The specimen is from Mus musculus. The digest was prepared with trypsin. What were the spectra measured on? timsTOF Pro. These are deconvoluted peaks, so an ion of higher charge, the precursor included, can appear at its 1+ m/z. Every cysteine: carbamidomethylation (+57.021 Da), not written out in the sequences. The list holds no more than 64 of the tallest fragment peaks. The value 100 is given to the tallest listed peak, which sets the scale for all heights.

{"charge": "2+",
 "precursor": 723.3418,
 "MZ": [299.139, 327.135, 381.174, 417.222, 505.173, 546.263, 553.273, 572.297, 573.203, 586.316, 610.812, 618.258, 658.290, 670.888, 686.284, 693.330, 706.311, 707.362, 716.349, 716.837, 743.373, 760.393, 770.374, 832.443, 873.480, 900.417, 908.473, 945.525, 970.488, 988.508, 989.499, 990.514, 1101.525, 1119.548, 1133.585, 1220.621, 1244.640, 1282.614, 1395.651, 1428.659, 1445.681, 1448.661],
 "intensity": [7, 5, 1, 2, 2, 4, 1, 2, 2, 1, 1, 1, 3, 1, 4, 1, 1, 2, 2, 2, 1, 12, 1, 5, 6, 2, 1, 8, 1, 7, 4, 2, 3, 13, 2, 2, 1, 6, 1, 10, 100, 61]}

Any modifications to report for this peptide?
Yes, the peptide carries hydroxyisobutyrylation on K6.

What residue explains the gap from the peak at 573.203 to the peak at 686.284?
The separation is 113.081, consistent with leucine or isoleucine (L/I) at residue mass 113.084.

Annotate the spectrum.
417.222 y3, 546.263 y4, 760.393 y5, 873.480 y6, 988.508 y7, 1119.548 y8, 1282.614 y9, 327.135 b2, 573.203 b4, 686.284 b5, 900.417 b6, 743.373 y5-NH3, 970.488 y7-H2O, 299.139 a2, 658.290 a5, 1445.681 precursor, 572.297 int DLK(+86.04)E

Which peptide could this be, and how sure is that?
YYMDLK(+86.04)ENQR (fairly high)

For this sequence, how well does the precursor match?
Theory gives m/z 723.3401; the error is then +2.3 ppm.

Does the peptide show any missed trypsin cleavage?
There are none.

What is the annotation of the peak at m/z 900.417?
That peak, m/z 900.417, is b6: the first 6 residues (YYMDLK), charge 1+.

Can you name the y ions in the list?
y3, y4, y5, y6, y7, y8 and y9.